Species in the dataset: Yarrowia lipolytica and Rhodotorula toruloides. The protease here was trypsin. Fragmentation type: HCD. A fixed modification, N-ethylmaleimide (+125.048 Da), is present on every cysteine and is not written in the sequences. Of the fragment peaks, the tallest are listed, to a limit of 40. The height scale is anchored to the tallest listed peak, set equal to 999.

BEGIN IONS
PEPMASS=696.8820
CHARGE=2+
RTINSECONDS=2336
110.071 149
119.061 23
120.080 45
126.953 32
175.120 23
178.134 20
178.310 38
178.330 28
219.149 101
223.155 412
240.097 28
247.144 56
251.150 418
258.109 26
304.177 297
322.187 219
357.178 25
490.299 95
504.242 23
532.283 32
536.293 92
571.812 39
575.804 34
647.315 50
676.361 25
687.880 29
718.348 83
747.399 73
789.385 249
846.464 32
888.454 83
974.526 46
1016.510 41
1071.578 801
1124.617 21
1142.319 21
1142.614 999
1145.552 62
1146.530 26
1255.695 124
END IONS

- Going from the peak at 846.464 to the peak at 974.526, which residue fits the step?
  The two peaks differ by 128.062; this matches glutamine (Q), residue mass 128.059.

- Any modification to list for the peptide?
  No, there is none to report.

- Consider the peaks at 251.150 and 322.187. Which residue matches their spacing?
  A difference of 71.037 is observed; it matches alanine (A), residue mass 71.037.

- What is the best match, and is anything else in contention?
  HIAPQVAADTITR (0.99)

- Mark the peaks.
  imm H 110.07, y1 175.12, a2 223.16, b2 251.15, int(AAD) 258.11, b3-H2O 304.18, b3 322.19, int(VAAD) 357.18, y4 490.30, y10^2 536.29, y11^2 571.81, y6 676.36, p-H2O^2 687.88, y7 747.40, y8 846.46, y9 974.53, y10 1071.58, y11 1142.61, y12 1255.70

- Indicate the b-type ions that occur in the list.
  b2 and b3.